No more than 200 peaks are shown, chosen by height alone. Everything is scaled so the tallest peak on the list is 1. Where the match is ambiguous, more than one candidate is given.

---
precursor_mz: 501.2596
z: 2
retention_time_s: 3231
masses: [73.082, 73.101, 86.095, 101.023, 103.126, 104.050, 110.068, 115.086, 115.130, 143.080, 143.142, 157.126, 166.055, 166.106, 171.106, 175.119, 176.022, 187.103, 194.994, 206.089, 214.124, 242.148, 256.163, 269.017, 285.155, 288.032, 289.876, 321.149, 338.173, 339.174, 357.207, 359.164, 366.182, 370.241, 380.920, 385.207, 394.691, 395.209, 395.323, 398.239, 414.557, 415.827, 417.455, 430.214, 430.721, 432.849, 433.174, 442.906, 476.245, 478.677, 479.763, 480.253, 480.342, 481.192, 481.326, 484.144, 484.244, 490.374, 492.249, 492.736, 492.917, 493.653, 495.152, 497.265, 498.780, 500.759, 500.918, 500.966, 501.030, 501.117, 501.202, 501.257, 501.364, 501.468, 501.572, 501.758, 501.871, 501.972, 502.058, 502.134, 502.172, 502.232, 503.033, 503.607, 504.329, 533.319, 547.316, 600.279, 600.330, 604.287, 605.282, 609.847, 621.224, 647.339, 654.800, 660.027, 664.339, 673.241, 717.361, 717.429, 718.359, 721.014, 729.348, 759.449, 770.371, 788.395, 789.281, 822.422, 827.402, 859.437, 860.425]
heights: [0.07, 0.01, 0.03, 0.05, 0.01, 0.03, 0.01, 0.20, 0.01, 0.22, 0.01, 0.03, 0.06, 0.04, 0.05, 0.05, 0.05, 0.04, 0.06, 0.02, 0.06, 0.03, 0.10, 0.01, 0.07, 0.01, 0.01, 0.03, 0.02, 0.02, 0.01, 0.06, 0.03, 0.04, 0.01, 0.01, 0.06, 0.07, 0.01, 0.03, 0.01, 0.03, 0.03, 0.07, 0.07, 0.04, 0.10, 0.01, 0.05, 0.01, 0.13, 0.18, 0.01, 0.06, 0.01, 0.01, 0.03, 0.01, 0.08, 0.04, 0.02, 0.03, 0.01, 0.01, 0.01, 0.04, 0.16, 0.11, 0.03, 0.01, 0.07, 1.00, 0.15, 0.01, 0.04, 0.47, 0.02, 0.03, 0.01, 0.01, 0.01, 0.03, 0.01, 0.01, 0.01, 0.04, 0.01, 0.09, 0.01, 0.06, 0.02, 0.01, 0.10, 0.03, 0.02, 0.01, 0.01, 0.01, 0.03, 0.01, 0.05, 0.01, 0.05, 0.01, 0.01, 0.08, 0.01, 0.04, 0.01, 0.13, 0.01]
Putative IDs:
1) [+43.0058]-VAALEHYR (confidence 85%)
2) other (confidence 15%)
Modifications: carbamylation on the N-terminus
Chemical formula: C44H68N14O13
Theoretical neutral mass: 1000.5090 Da
Matched intensity: 37%
Cleavages seen: 6 of 7
Taxon: Haloferax mediterranei
Neutral mass: 1000.505 Da
What each peak is:
86.095	imm L/I
115.086	a1
143.080	b1
175.119	y1
256.163	internal-AAL
285.155	b3
321.149	y2-17
370.241	a4
385.207	internal-AALE
398.239	b4
492.249	precursor-18^2
501.257	precursor^2
604.287	y4
664.339	b6
717.361	y5
788.395	y6
827.402	b7
859.437	y7

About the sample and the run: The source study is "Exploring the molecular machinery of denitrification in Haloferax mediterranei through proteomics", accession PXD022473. The sample under study is from Haloferax mediterranei ATCC 33500. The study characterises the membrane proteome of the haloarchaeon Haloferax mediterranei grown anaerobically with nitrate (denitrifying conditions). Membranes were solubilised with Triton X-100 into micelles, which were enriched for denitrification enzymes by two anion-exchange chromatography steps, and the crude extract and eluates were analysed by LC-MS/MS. The sample: strain: R-4 (ATCC 33500); material: membrane fraction (detergent micelles); genotype: wild type; treatment: anaerobic with 50 mM nitrate (denitrifying); time: 6 days anaerobic incubation; medium: 20% salt water with 0.5% yeast extract; extract: Triton X-100 solubilised membrane proteins; method: reversed-phase peptide LC, positive ESI QTOF, Auto MS/MS. Digestion: trypsin. MS2 fragmentation method: CID.